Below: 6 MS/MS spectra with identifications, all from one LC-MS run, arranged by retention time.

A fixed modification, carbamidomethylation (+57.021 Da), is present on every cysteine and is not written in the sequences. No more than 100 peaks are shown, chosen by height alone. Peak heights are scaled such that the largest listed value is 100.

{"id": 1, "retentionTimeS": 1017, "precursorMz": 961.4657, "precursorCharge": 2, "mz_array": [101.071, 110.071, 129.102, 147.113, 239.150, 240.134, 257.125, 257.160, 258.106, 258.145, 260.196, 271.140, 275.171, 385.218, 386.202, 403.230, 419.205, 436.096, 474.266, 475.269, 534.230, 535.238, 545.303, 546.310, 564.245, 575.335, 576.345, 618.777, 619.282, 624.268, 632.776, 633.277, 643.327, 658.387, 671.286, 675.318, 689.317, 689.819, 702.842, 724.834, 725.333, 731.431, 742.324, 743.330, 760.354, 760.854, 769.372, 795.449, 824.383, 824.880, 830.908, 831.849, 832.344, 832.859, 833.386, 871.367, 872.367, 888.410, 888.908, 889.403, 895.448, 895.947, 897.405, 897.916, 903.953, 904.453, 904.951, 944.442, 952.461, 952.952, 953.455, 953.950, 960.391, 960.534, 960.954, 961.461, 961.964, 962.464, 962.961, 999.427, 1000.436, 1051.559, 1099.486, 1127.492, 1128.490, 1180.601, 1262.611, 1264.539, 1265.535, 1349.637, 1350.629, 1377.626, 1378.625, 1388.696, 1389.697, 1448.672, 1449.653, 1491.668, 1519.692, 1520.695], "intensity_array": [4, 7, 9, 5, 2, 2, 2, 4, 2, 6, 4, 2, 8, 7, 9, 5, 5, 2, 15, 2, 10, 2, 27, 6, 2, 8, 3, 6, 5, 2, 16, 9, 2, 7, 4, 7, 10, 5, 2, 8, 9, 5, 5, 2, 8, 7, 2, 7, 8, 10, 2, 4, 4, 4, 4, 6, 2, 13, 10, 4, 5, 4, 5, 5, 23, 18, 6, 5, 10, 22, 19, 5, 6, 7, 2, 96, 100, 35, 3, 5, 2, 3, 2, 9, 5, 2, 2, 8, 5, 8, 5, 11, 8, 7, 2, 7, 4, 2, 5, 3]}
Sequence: DFRDHAEQQHIAAQQK (confidence 99%)
Calculated monoisotopic mass: 1920.9191 Da; Error: -1.2 ppm; Source protein: SOSS complex subunit C (INIP, Q9NRY2)
Peak labels:
y1	147.113
y2	275.171
y3	403.230
y4	474.266
y5	545.303
y6	658.387
y7	795.449
y9	1051.559
y10	1180.601
y12	1388.696
y15(2+)	903.953
b3	419.205
b4	534.230
b5	671.286
b6	742.324
b7	871.367
b8	999.427
b9	1127.492
b9(2+)	564.245
b10	1264.539
b10(2+)	632.776
b11	1377.626
b11(2+)	689.317
b12	1448.672
b12(2+)	724.834
b13	1519.692
b13(2+)	760.354
b14(2+)	824.383
b15(2+)	888.410
y1-H2O	129.102
y2-H2O	257.160
y2-NH3	258.145
y3-H2O	385.218
y3-NH3	386.202
y15-NH3(2+)	895.448
b10-NH3(2+)	624.268
a9	1099.486
a11	1349.637
p-H2O(2+)	952.461
p-NH3(2+)	952.952
p(2+)	961.461
internal QQ	257.125
internal EQ	258.106
internal AAQ	271.140
Imm-Q	101.071
Imm-H	110.071
y4 M+1	475.269
b4 M+1	535.238
y5 M+1	546.310
b10(2+) M+1	633.277
b11(2+) M+1	689.819
b12(2+) M+1	725.333
b6 M+1	743.330
b13(2+) M+1	760.854
b14(2+) M+1	824.880
b7 M+1	872.367
b15(2+) M+1	888.908
b15(2+) M+2	889.403
y15-NH3(2+) M+1	895.947
y15(2+) M+1	904.453
y15(2+) M+2	904.951
p-NH3(2+) M+1	953.455
p-NH3(2+) M+2	953.950
p(2+) M+1	961.964
p(2+) M+2	962.464
p(2+) M+3	962.961
b8 M+1	1000.436
b9 M+1	1128.490
b10 M+1	1265.535
a11 M+1	1350.629
b11 M+1	1378.625
y12 M+1	1389.697
b13 M+1	1520.695

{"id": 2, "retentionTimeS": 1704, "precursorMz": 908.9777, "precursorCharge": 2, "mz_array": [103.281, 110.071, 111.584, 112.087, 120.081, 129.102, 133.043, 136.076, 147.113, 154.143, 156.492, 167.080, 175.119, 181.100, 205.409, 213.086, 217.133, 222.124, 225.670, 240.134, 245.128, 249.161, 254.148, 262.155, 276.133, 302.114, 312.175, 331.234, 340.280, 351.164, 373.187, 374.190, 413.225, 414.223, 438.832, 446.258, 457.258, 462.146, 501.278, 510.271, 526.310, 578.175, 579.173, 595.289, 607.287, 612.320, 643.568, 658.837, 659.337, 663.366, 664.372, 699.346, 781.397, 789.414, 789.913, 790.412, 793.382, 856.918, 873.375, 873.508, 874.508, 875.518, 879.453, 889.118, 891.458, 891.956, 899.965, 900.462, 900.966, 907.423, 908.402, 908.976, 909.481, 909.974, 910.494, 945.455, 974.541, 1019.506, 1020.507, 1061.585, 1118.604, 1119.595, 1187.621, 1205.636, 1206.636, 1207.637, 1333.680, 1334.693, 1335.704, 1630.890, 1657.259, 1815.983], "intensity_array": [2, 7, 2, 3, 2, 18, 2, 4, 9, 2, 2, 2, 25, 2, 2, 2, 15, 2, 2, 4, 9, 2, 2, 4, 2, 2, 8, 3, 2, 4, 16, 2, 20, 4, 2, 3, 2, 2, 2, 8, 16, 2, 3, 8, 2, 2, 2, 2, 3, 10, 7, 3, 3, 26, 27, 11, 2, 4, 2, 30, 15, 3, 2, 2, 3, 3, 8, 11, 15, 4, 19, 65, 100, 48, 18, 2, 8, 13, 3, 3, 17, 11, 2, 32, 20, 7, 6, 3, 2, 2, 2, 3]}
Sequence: (pyro)-QKPFQSGSTPLHLTHR (confidence 99%)
Calculated monoisotopic mass: 1815.9380 Da; Error: +1.6 ppm; Source protein: WD repeat and HMG-box DNA-binding protein 1 (WDHD1, O75717)
Peak labels:
y1	175.119
y2	312.175
y3	413.225
y4	526.310
y5	663.366
y7	873.508
y8	974.541
y9	1061.585
y10	1118.604
y11	1205.636
y12	1333.680
y14(2+)	789.414
b2	240.134
b5	612.320
b6	699.346
y11-H2O	1187.621
y12-NH3(2+)	658.837
b2-H2O	222.124
b5-NH3	595.289
p-H2O(2+)	899.965
p-NH3(2+)	900.462
p(2+)	908.976
internal PF-CO	217.133
internal PF	245.128
internal FQ	276.133
internal PFQ	373.187
internal KPFQ	501.278
Imm-H	110.071
Imm-R-NH3	112.087
Imm-F	120.081
internal PFQ M+1	374.190
y12-NH3(2+) M+1	659.337
y5 M+1	664.372
y14(2+) M+1	789.913
y14(2+) M+2	790.412
y7 M+1	874.508
y7 M+2	875.518
p-NH3(2+) M+1	900.966
p(2+) M+1	909.481
y11 M+1	1206.636
y11 M+2	1207.637
y12 M+1	1334.693
y12 M+2	1335.704

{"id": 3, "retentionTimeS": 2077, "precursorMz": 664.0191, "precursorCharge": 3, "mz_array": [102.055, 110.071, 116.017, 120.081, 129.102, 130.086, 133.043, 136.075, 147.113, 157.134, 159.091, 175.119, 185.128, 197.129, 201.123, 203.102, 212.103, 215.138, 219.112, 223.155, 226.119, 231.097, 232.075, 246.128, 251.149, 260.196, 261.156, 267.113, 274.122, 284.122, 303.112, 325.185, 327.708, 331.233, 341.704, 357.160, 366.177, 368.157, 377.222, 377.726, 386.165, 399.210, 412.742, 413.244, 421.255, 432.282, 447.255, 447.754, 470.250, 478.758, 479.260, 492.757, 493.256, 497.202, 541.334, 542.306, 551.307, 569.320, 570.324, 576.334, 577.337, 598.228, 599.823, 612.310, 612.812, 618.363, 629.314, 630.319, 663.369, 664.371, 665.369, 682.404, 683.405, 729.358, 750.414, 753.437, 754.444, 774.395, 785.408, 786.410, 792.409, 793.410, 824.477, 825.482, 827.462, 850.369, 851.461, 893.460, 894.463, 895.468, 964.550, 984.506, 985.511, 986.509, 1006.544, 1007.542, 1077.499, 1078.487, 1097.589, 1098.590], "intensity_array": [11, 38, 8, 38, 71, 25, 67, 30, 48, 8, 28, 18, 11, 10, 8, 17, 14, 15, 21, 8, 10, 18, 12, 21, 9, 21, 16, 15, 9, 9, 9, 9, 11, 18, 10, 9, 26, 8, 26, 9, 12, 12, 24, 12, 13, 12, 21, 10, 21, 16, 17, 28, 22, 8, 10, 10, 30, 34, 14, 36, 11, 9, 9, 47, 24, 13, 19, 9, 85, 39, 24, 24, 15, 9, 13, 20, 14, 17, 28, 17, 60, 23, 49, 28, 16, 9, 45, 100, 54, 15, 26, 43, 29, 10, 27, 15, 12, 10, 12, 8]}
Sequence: KGFHVIAACLTESGSTALK (confidence 99%)
Calculated monoisotopic mass: 1989.0353 Da; Error: +0.1 ppm; Source protein: Dehydrogenase/reductase SDR family member 9 (DHRS9, Q9BPW9)
Peak labels:
y1	147.113
y2	260.196
y3	331.233
y4	432.282
y6	576.334
y8	792.409
y9	893.460
y10	1006.544
b4	470.250
b5	569.320
b6	682.404
b6(2+)	341.704
b7	753.437
b7(2+)	377.222
b8	824.477
b8(2+)	412.742
b9	984.506
b9(2+)	492.757
b10	1097.589
b11(2+)	599.823
y1-H2O	129.102
y1-NH3	130.086
y8-H2O	774.395
b5-H2O	551.307
internal IA-CO	157.134
internal IA	185.128
internal LT-H2O	197.129
internal TE-CO	203.102
internal LT	215.138
internal TE	231.097
internal AC	232.075
internal CL-CO	246.128
internal CL	274.122
internal AAC	303.112
internal HVIA	421.255
Imm-E	102.055
Imm-H	110.071
Imm-F	120.081
Imm-C(cam)	133.043
b7(2+) M+1	377.726
b8(2+) M+1	413.244
b9(2+) M+1	493.256
b5 M+1	570.324
y6 M+1	577.337
b6 M+1	683.405
b7 M+1	754.444
y8 M+1	793.410
b8 M+1	825.482
y9 M+1	894.463
y9 M+2	895.468
b9 M+1	985.511
b9 M+2	986.509
y10 M+1	1007.542
b10 M+1	1098.590

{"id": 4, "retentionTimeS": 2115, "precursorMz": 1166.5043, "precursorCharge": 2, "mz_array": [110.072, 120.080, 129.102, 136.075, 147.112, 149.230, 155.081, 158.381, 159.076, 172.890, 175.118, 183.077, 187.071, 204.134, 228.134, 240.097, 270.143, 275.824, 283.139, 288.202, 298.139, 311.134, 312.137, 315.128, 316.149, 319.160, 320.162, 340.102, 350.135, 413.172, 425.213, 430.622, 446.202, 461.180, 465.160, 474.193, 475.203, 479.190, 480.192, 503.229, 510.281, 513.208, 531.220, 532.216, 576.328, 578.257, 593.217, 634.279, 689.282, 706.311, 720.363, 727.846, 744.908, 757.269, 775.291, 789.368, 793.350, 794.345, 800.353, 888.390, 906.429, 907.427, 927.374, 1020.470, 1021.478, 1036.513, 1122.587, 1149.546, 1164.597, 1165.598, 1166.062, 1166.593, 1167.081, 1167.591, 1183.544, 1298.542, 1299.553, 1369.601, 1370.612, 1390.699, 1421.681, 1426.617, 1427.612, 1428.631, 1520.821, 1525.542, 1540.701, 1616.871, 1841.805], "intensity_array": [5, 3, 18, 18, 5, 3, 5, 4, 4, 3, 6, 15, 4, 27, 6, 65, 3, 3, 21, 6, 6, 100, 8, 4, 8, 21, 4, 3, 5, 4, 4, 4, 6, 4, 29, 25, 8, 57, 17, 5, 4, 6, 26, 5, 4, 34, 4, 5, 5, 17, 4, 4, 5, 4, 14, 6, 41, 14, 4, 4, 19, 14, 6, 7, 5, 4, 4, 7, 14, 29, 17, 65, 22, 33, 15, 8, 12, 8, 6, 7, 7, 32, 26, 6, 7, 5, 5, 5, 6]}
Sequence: (ac)-TGGAYGEDLGADYNLSQVCDGK (confidence 99%)
Calculated monoisotopic mass: 2330.9961 Da; Error: -0.9 ppm; Source protein: Fatty acid synthase (FASN, P49327)
Peak labels:
y1	147.112
y2	204.134
y3	319.160
y4	479.190
y5	578.257
y6	706.311
y7	793.350
y8	906.429
y9	1020.470
y10	1183.544
y12	1369.601
y13	1426.617
y1-H2O	129.102
y4-H2O	461.180
y6-NH3	689.282
b2-H2O	183.077
b3-H2O	240.097
b4-H2O	311.134
b5-H2O	474.193
b6-H2O	531.220
b8-H2O	775.291
internal GE-CO	159.076
internal GE	187.071
internal NL	228.134
internal YGE	350.135
internal YGED	465.160
Imm-Y	136.075
b4-H2O M+1	312.137
y3 M+1	320.162
y4 M+1	480.192
y8 M+1	907.427
y9 M+1	1021.478
y12 M+1	1370.612
y13 M+1	1427.612

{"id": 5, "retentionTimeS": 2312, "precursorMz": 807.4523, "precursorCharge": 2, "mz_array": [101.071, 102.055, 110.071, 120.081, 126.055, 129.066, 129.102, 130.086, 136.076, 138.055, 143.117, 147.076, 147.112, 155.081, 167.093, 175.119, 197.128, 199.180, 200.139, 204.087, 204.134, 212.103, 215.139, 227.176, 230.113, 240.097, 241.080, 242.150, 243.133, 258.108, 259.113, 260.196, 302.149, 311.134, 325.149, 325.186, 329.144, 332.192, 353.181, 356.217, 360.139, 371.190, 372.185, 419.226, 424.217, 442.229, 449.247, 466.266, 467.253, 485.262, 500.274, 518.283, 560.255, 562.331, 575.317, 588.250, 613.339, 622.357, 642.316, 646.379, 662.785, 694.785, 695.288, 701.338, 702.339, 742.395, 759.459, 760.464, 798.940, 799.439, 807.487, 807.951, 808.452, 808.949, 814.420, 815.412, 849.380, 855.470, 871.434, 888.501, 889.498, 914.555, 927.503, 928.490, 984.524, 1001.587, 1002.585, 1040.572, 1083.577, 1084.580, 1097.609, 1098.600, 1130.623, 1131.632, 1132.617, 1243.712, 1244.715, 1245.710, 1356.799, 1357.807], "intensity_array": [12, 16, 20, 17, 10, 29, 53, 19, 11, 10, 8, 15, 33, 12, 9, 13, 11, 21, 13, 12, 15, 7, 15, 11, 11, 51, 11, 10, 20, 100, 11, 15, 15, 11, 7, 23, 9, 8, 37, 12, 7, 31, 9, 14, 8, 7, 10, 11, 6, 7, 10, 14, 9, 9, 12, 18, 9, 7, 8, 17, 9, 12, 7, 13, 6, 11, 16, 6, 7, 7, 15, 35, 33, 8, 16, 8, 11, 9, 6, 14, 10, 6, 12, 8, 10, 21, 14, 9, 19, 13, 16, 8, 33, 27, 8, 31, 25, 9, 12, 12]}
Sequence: EQIIELELKEEIK (confidence 99%)
Calculated monoisotopic mass: 1612.8924 Da; Error: -1.4 ppm; Source protein: Stalled ribosome sensor GCN1 (GCN1, Q92616)
Peak labels:
y1	147.112
y2	260.196
y4	518.283
y5	646.379
y6	759.459
y7	888.501
y8	1001.587
y9	1130.623
y10	1243.712
y10(2+)	622.357
y11	1356.799
b2	258.108
b3	371.190
b10(2+)	613.339
y1-H2O	129.102
y1-NH3	130.086
y4-H2O	500.274
b2-H2O	240.097
b2-NH3	241.080
b3-H2O	353.181
b4-H2O	466.266
b4-NH3	467.253
a1	102.055
a2	230.113
p-NH3(2+)	798.940
internal II-CO	199.180
internal IE-CO	215.139
internal II	227.176
internal QI	242.150
internal IE	243.133
internal IIE	356.217
internal IELE	485.262
Imm-Q	101.071
b2 M+1	259.113
y6 M+1	760.464
p-NH3(2+) M+1	799.439
y7 M+1	889.498
y8 M+1	1002.585
y9 M+1	1131.632
y10 M+1	1244.715
y10 M+2	1245.710
y11 M+1	1357.807

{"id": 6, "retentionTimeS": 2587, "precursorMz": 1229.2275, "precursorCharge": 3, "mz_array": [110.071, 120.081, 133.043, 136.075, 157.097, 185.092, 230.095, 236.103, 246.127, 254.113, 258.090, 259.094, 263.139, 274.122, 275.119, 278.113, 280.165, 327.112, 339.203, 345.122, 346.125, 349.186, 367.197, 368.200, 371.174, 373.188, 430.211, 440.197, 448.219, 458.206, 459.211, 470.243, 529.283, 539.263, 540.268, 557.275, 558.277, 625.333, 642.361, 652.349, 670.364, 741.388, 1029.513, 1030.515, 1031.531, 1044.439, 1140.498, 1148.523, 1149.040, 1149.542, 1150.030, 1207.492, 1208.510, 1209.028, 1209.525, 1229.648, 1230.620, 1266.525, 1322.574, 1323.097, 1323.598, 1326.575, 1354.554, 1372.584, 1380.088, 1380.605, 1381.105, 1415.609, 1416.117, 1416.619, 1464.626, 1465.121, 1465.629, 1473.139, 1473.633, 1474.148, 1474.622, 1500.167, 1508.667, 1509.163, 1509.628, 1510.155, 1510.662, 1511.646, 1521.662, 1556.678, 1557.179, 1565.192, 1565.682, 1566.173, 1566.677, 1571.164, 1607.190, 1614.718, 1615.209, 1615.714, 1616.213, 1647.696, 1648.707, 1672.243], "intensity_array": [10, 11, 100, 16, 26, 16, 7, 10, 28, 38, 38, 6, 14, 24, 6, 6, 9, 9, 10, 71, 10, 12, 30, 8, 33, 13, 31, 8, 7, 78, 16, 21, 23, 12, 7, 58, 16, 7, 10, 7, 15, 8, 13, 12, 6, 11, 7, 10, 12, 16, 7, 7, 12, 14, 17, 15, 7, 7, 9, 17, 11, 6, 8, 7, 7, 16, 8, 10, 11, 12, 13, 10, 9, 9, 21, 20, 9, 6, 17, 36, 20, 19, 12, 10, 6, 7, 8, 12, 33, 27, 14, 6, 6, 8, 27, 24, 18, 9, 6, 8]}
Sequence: SPCIVLADADLDNAVEFAHHGVFYHQGQCCIAA (confidence 90%)
Calculated monoisotopic mass: 3684.6548 Da; Error: +1.6 ppm; Source protein: Aldehyde dehydrogenase 1A1 (ALDH1A1, P00352)
Peak labels:
y9	1044.439
y10	1207.492
y11	1354.554
y14	1647.696
y21(2+)	1208.510
y23(2+)	1322.574
y24(2+)	1380.088
y25(2+)	1415.609
y26(2+)	1473.139
y27(2+)	1508.667
y28(2+)	1565.192
y29(2+)	1614.718
b2	185.092
b3	345.122
b4	458.206
b5	557.275
b6	670.364
b7	741.388
y26-NH3(2+)	1464.626
y27-NH3(2+)	1500.167
y28-NH3(2+)	1556.678
b3-H2O	327.112
b4-H2O	440.197
b5-H2O	539.263
b6-H2O	652.349
a2	157.097
a4	430.211
a6	642.361
internal PCI	371.174
internal CIV	373.188
internal PCIV	470.243
Imm-H	110.071
Imm-F	120.081
Imm-C(cam)	133.043
Imm-Y	136.075
b3 M+1	346.125
b4 M+1	459.211
b5-H2O M+1	540.268
b5 M+1	558.277
y25(2+) M+1	1416.117
y25(2+) M+2	1416.619
y26-NH3(2+) M+1	1465.121
y26-NH3(2+) M+2	1465.629
y26(2+) M+1	1473.633
y27(2+) M+1	1509.163
y28-NH3(2+) M+1	1557.179
y28(2+) M+1	1565.682
y28(2+) M+2	1566.173
y28(2+) M+3	1566.677
y29(2+) M+1	1615.209
y29(2+) M+2	1615.714
y29(2+) M+3	1616.213
y14 M+1	1648.707

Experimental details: Organism: Homo sapiens. Sample details: run type: fraction series; strain: MHCC97H; material: cells; health: hepatocellular carcinoma; method: Q Exactive, data-dependent LC-MS/MS. These are HCD spectra.